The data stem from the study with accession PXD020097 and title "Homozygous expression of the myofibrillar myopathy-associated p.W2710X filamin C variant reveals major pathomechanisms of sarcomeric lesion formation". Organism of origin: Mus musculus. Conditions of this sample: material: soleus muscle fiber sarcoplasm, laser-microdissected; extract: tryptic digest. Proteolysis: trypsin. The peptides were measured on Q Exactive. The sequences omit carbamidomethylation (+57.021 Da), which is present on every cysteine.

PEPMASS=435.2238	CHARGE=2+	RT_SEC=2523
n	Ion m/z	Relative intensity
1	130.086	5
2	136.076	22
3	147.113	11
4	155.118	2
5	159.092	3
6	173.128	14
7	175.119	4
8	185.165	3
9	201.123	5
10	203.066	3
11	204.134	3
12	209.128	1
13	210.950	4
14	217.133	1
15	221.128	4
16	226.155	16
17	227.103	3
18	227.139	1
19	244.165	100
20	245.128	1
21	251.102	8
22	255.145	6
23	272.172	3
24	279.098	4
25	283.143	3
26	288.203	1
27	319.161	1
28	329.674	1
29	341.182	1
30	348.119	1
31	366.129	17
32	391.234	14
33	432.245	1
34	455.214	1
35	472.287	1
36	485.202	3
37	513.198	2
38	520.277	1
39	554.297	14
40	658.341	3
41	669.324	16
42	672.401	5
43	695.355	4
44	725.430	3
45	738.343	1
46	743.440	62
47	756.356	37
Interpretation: LSDYFPK - 0.99
Calculated mass: 868.4331 Da
Mass error: -0.0 ppm
Share of listed intensity explained: 70%
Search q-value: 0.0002
Precursor neutral mass: 868.433 Da
Residues whose order the peaks leave open: none
Fragment matches:
  147.113 y1
  244.165 y2
  391.234 y3
  554.297 y4
  669.324 y5
  756.356 y6
  201.123 b2
  130.086 y1-NH3
  226.155 y2-H2O
  227.139 y2-NH3
  738.343 y6-H2O
  173.128 a2
  203.066 internal SD
  217.133 internal FP-CO
  245.128 internal FP
  251.102 internal DY-CO
  279.098 internal DY
  348.119 internal SDY-H2O
  366.129 internal SDY
  513.198 internal SDYF
  136.076 imm. Y